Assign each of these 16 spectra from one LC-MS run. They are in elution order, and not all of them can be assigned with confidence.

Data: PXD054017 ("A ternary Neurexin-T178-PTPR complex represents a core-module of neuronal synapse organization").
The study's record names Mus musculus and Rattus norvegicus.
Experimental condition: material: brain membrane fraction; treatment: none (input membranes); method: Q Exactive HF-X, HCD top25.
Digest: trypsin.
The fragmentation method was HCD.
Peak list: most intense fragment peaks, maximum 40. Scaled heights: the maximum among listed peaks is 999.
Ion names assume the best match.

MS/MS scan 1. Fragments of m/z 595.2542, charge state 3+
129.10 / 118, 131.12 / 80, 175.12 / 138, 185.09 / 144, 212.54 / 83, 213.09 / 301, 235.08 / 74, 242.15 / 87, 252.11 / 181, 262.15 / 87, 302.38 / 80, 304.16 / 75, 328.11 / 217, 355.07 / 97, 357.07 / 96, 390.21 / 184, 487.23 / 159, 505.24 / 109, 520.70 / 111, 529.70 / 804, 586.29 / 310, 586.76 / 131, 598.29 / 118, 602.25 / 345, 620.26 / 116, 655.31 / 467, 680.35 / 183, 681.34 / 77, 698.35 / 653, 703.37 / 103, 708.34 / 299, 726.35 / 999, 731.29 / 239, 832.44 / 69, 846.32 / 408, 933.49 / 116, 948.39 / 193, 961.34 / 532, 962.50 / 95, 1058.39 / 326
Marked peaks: nothing assigned
Hits: not identified

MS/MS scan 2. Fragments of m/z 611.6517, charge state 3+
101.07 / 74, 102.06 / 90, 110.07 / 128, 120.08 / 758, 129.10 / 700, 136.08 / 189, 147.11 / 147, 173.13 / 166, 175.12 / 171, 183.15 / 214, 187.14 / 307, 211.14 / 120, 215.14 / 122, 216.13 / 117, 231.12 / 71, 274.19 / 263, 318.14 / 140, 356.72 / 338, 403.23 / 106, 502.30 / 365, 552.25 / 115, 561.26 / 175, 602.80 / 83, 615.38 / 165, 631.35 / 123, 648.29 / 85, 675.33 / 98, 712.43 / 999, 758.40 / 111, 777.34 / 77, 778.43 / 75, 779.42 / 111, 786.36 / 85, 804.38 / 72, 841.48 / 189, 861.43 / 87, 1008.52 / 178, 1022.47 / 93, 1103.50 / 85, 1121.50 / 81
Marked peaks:
ion	m/z
y1	175.12
y2	274.19
y3	403.23
y4	502.30
y5	615.38
y6	712.43
y6++	356.72
y7	841.48
y13++	758.40
b3	318.14
b6	648.29
b7	777.34
b10	1121.50
b10++	561.26
b10-H2O	1103.50
b10-H2O++	552.25
internal-PI-CO	183.15
internal-PI	211.14
internal-SK	216.13
imm(E)	102.06
imm(F)	120.08
Hits:
- (fo)-AAFSKDESKEPIVEVR: probable

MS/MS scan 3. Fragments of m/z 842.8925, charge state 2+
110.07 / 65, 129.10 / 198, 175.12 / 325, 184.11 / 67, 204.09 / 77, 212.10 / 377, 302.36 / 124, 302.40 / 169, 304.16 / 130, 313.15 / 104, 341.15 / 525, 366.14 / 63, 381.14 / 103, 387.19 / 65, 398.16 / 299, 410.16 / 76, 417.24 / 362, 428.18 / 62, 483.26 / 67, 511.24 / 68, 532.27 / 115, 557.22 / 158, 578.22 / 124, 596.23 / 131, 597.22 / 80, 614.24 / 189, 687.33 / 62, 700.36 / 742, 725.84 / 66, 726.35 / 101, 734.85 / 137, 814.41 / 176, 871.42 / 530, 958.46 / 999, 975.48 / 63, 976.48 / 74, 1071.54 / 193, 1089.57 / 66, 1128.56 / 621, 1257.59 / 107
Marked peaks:
ion	m/z
y1	175.12
y2	304.16
y3	417.24
y4	532.27
y6	700.36
y7	814.41
y8	871.42
y9	958.46
y10	1071.54
y11	1128.56
y12	1257.59
y14++	734.85
b4	428.18
b5	557.22
b6	614.24
y14-H2O++	725.84
y14-NH3++	726.35
b4-H2O	410.16
b6-H2O	596.23
internal-PN-CO	184.11
internal-PN	212.10
internal-PNE	341.15
internal-EGLS	387.19
internal-PNEG	398.16
internal-PNEGL	511.24
b6-H2O 13C	597.22
Hits:
- (fo)-TSPNEGLSGNPADLER: uncertain
- TS(fo)PNEGLSGNPADLER: outside chance
- T(fo)SPNEGLSGNPADLER: outside chance
The fragments leave the site open.

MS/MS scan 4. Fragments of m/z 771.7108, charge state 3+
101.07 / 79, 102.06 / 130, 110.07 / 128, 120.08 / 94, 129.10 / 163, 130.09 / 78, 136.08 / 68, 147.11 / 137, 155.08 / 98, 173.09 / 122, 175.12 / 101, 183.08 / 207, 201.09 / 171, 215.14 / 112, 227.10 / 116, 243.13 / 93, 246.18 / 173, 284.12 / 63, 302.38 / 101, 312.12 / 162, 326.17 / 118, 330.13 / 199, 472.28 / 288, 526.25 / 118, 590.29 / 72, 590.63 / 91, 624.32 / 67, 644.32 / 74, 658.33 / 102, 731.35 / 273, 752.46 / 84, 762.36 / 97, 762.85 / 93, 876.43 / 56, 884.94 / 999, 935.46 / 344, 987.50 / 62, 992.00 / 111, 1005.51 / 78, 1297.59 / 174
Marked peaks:
ion	m/z
y1	147.11
y2	246.18
y4	472.28
y12++	658.33
y16++	884.94
y17++	935.46
y18++	992.00
b2	201.09
b3	330.13
y1-H2O	129.10
y1-NH3	130.09
y16-NH3++	876.43
b2-H2O	183.08
b3-H2O	312.12
b5-H2O	526.25
a1	102.06
a2	173.09
internal-LT	215.14
internal-PE	227.10
internal-EL	243.13
internal-PEV	326.17
Hits:
- EAELTPENIAAAREESEPEVK selected as M+1: probable

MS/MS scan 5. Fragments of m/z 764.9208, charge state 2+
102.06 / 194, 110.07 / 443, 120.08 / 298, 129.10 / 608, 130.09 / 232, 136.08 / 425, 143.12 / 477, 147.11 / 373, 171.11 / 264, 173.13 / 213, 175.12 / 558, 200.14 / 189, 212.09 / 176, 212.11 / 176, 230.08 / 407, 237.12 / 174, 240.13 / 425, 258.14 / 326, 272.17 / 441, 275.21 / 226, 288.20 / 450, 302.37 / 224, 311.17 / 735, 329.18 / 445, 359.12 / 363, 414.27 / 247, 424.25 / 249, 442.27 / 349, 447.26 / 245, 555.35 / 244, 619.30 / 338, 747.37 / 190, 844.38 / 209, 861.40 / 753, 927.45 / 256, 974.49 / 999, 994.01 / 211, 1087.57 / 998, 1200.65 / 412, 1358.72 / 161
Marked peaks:
ion	m/z
y1	147.11
y2	275.21
y4	447.26
y6	619.30
y7	747.37
y8	861.40
y9	974.49
y10	1087.57
y11	1200.65
y13	1358.72
b2	171.11
b3	258.14
b4	329.18
b5	442.27
b6	555.35
y1-H2O	129.10
y1-NH3	130.09
y8-NH3	844.38
b3-H2O	240.13
b4-H2O	311.17
b5-H2O	424.25
a2	143.12
a5	414.27
internal-GN(deam)G	230.08
Hits:
- GISALLLNQGN(deam)GDKK: probable

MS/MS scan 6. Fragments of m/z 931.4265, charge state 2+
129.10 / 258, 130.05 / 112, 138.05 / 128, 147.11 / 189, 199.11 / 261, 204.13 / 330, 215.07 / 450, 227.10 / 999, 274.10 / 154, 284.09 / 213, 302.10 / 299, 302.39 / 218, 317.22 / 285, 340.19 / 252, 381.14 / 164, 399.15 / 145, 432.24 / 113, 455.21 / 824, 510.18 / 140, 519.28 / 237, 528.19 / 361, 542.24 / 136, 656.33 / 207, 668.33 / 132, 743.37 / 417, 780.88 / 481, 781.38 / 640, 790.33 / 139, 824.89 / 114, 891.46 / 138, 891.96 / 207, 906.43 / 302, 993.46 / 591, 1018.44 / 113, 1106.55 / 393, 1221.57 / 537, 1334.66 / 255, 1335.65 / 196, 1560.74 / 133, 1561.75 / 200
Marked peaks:
ion	m/z
y1	147.11
y2	204.13
y3	317.22
y4	432.24
y5	519.28
y6	656.33
y7	743.37
y8	906.43
y9	993.46
y10	1106.55
y11	1221.57
y12	1334.66
y14	1560.74
y14++	780.88
b2	215.07
b3	302.10
b4	399.15
b5	528.19
y1-H2O	129.10
b3-H2O	284.09
b4-H2O	381.14
b5-H2O	510.18
a3	274.10
internal-PE-CO	199.11
internal-PE	227.10
internal-PEL	340.19
internal-PELD	455.21
y14++ 13C	781.38
y12 13C	1335.65
y14 13C	1561.75
Hits:
- (fo)-GESPELDLSYSHSDLGK: probable

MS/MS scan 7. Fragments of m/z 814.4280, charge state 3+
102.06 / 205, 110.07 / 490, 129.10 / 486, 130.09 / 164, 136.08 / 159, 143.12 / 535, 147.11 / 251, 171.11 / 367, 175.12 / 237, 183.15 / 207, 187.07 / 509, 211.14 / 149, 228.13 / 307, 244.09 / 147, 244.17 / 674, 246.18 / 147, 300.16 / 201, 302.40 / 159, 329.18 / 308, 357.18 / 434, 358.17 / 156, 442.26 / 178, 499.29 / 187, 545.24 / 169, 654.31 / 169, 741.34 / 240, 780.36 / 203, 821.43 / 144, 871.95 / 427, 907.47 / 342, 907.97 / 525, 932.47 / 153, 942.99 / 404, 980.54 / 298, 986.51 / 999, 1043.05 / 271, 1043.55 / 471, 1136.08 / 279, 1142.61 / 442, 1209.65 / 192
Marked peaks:
ion	m/z
y1	147.11
y2	244.17
y5	499.29
y9	980.54
y11	1209.65
y14++	821.43
y15++	871.95
y17++	942.99
y18++	986.51
y19++	1043.05
y21++	1136.08
b2	171.11
b3	228.13
b4	357.18
b17++	907.47
y1-H2O	129.10
y1-NH3	130.09
a2	143.12
a4	329.18
internal-GE	187.07
internal-LGE	300.16
imm(E)	102.06
b4 13C	358.17
b17++ 13C	907.97
y19++ 13C	1043.55
Hits:
- GLGEISAATEFK(fo)TQPVREPSAPK: uncertain
- GLGEISAAT(fo)EFKTQPVREPSAPK: outside chance
- GLGEISAATEFKT(fo)QPVREPSAPK: outside chance
The fragments leave the site open.

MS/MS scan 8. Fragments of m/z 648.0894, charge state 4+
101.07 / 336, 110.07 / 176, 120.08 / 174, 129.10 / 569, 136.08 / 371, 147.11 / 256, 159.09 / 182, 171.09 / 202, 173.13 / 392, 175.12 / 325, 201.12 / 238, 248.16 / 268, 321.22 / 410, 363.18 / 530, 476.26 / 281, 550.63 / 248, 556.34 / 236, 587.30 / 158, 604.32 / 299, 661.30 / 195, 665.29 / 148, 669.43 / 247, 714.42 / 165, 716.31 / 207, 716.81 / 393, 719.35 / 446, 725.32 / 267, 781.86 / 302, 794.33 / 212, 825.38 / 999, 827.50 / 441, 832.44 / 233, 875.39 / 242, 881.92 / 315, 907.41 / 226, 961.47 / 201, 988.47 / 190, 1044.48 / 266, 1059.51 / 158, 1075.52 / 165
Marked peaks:
ion	m/z
y1	147.11
y2	248.16
y5	665.29
y6	794.33
y7	907.41
y8	1044.48
y10++	661.30
y11++	725.32
y12++	781.86
y13++	825.38
y14++	881.92
b2++	129.10
b5	556.34
b6	669.43
b8	827.50
y11-H2O++	716.31
y11-NH3++	716.81
internal-LS-CO	173.13
internal-LS	201.12
imm(Q)	101.07
imm(H)	110.07
imm(Y)	136.08
Hits:
- KKDALLSALSIQNYHLEC(cam)NE(me)TK: probable

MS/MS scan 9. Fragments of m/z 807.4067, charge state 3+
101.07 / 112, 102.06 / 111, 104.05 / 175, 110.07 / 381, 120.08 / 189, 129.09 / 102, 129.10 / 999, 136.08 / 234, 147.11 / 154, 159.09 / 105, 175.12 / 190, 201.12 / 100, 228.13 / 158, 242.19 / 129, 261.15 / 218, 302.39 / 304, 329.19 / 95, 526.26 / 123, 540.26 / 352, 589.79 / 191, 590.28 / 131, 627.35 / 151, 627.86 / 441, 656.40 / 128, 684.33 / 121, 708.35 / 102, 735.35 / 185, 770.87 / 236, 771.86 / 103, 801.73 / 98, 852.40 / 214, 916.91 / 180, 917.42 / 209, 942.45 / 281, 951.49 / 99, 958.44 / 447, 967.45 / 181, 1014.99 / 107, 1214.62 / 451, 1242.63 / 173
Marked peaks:
ion	m/z
y2	261.15
y10	1242.63
b8	942.45
b9++	540.26
b10++	589.79
b12++	735.35
b13++	770.87
b14++	852.40
b15++	916.91
b16++	967.45
b16-H2O++	958.44
b17-H2O++	1014.99
p-NH3+++	801.73
internal-LK	242.19
imm(Q)	101.07
imm(E)	102.06
imm(H)	110.07
imm(Y)	136.08
b10++ 13C	590.28
b15++ 13C	917.42
Hits:
- C(pam)RAPEVSQHVYQAYETILKN: outside chance

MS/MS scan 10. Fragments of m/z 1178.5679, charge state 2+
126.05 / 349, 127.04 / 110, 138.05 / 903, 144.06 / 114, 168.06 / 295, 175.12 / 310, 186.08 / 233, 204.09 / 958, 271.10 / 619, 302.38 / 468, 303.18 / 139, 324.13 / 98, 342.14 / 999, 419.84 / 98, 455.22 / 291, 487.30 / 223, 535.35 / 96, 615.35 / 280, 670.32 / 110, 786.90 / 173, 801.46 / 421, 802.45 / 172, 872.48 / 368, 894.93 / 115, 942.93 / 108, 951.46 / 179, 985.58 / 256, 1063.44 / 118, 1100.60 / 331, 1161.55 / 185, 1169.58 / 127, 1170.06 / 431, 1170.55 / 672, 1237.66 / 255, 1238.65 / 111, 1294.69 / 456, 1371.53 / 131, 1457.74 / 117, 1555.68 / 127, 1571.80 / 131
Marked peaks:
ion	m/z
y1	175.12
y2	303.18
y4	487.30
y5	615.35
y7	801.46
y8	872.48
y9	985.58
y10	1100.60
y11	1237.66
y12	1294.69
y13	1457.74
y14	1571.80
y17++	951.46
b2	271.10
b3	342.14
b4	455.22
b6	670.32
b12	1371.53
b14	1555.68
y17-NH3++	942.93
b3-H2O	324.13
p-H2O++	1169.58
p-NH3++	1170.06
y7 13C	802.45
p-NH3++ 13C	1170.55
y11 13C	1238.65
Hits:
- (fo)-NQALNTDNYGHDLASVQALQR: probable

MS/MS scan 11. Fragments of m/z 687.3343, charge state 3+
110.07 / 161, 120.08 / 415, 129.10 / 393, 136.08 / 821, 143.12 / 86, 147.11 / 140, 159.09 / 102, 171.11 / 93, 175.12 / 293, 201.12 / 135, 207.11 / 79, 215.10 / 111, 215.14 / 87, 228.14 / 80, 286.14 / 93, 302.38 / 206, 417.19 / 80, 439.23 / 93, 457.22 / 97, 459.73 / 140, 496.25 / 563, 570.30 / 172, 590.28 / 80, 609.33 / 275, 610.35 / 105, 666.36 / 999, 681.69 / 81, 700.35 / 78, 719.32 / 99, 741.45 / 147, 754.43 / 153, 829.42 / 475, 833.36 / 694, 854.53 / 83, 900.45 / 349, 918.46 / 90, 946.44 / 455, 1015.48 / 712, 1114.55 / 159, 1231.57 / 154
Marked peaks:
ion	m/z
y1	175.12
y3	439.23
y4	496.25
y5	609.33
y6	666.36
y7	829.42
y8	900.45
y9	1015.48
y10	1114.55
b6	719.32
b7	833.36
b8	946.44
b11	1231.57
internal-GI-CO	143.12
internal-GI	171.11
internal-VD	215.10
internal-NI	228.14
internal-VDA	286.14
imm(H)	110.07
imm(F)	120.08
imm(Y)	136.08
Hits:
- FTHGFQ(deam)NIVDAYGIGTYR: uncertain
- FTHGFQN(deam)IVDAYGIGTYR: uncertain
The fragments leave the site open.

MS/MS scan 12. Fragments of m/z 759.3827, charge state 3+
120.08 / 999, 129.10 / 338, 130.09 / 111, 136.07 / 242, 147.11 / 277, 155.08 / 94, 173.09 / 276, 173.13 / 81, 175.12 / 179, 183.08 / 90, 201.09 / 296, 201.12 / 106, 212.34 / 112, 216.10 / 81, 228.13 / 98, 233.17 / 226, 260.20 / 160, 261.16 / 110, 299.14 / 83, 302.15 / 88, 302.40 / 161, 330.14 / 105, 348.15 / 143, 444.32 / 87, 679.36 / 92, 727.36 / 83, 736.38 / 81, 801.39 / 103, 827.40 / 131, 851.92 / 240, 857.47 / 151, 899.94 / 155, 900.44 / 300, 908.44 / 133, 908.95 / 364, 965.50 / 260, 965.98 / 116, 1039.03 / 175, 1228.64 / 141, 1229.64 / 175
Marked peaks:
ion	m/z
y1	147.11
y2	260.20
y4	444.32
y12	1228.64
y14++	736.38
y17++	908.44
b2	201.09
b3	348.15
y1-H2O	129.10
y1-NH3	130.09
y8-NH3	857.47
y17-NH3++	899.94
b2-H2O	183.08
b3-H2O	330.14
a2	173.09
internal-NT	216.10
internal-LN	228.13
internal-FL-CO	233.17
internal-FL	261.16
imm(F)	120.08
y17-NH3++ 13C	900.44
y12 13C	1229.64
Hits:
- EAFLNTEDKGDS(-h2o)LDSVEALIK: outside chance
- EAFLNTEDKGD(-h2o)SLDSVEALIK: outside chance
- EAFLNTEDKGDSLDS(-h2o)VEALIK: outside chance
- EAFLNTEDKGDSLD(-h2o)SVEALIK: outside chance
The fragments leave the site open.

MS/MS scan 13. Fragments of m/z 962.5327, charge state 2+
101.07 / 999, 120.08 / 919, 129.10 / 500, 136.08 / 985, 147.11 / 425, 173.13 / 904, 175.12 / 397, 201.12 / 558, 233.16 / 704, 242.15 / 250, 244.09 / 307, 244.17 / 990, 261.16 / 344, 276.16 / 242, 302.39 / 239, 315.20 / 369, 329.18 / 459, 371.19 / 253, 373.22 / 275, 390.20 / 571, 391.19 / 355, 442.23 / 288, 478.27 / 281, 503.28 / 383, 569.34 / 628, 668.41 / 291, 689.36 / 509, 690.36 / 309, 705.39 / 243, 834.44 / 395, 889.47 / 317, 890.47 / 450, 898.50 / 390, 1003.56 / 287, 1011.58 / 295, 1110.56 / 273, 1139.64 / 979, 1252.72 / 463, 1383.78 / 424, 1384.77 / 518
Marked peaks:
ion	m/z
y1	175.12
y3	373.22
y5	569.34
y6	668.41
y8	898.50
y9	1011.58
y11	1139.64
y12	1252.72
y13	1383.78
b2	242.15
b3	371.19
b4	442.23
imm(Q)	101.07
y13 13C	1384.77
Hits:
- LQQ(deam)AVMLGALTEVPVPTR: probable
- LQ(deam)QAVMLGALTEVPVPTR: outside chance
The fragments leave the site open.

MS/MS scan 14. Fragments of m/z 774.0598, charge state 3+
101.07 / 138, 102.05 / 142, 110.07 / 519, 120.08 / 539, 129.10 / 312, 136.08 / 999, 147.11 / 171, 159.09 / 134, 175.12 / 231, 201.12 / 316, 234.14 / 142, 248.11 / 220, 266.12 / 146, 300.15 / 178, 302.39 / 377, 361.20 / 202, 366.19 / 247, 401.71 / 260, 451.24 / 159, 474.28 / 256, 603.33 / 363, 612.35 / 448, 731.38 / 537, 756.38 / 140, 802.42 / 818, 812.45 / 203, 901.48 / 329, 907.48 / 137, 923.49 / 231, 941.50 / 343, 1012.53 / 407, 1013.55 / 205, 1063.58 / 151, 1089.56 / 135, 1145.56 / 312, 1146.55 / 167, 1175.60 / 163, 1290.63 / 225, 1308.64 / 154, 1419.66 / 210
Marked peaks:
ion	m/z
y1	147.11
y2	234.14
y5	612.35
y7	812.45
y8	941.50
y9	1012.53
y10	1175.60
y11	1290.63
y12	1419.66
b2	266.12
b5	603.33
b6	731.38
b6++	366.19
b7	802.42
b7++	401.71
b8	901.48
b8++	451.24
b10	1145.56
b11	1308.64
y1-H2O	129.10
y8-H2O	923.49
b2-H2O	248.11
b3-H2O	361.20
b4-H2O	474.28
internal-TV	201.12
internal-AVE	300.15
imm(Q)	101.07
imm(E)	102.05
imm(H)	110.07
imm(Y)	136.08
y9 13C	1013.55
b10 13C	1146.55
Hits:
- HQILE(-h2o)QAVEDYAETVHQLSK: uncertain

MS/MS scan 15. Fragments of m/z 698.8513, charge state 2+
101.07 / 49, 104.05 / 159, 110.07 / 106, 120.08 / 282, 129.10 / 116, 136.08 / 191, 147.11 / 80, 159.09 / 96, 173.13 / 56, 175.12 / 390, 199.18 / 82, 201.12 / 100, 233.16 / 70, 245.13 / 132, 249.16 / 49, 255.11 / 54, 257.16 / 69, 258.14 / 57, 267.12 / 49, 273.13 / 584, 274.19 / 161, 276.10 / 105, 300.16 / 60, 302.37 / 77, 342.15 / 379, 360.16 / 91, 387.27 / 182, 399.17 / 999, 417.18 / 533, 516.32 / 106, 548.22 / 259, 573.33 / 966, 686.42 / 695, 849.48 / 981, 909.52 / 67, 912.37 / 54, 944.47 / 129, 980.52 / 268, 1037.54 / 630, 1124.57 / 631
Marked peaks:
ion	m/z
y1	175.12
y2	274.19
y3	387.27
y4	516.32
y5	573.33
y6	686.42
y7	849.48
y8	980.52
y9	1037.54
y10	1124.57
b2	273.13
b3	360.16
b4	417.18
b5	548.22
y2-NH3	257.16
b2-H2O	255.11
b3-H2O	342.15
b4-H2O	399.17
a2	245.13
internal-IS-CO	173.13
internal-IS	201.12
internal-ISG	258.14
internal-SGM	276.10
internal-LGE	300.16
imm(M)	104.05
imm(Y)	136.08
Hits:
- (fo)-MISGMYLGEIVR: probable

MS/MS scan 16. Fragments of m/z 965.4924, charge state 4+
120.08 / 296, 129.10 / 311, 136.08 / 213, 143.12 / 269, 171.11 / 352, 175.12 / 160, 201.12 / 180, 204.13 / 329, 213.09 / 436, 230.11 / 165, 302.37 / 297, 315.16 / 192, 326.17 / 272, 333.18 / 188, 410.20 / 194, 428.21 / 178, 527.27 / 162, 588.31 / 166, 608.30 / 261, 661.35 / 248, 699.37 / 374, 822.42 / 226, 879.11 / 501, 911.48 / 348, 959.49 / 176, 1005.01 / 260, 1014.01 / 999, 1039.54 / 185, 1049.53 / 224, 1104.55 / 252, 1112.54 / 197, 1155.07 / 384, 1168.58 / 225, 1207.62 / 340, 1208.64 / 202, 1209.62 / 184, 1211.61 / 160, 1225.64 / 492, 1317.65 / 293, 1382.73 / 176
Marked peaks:
ion	m/z
y2	204.13
y3	333.18
y6	661.35
y8	911.48
y9	1039.54
y10	1168.58
y12	1382.73
y18++	1014.01
y19++	1049.53
y21++	1155.07
y22++	1211.61
y24++	1317.65
b2	171.11
b4	428.21
b5	527.27
b11	1112.54
b12	1225.64
y1-H2O	129.10
y3-H2O	315.16
y18-H2O++	1005.01
y20-H2O++	1104.55
b4-H2O	410.20
b12-H2O	1207.62
a2	143.12
internal-SL	201.12
internal-PD	213.09
internal-DIP	326.17
internal-PDLT(-h2o)QA	608.30
b12-H2O 13C	1208.64
Hits:
- VAEQVGIDKGDIPDLT(-h2o)QAPSSLMETLEQHLNTLEGK: outside chance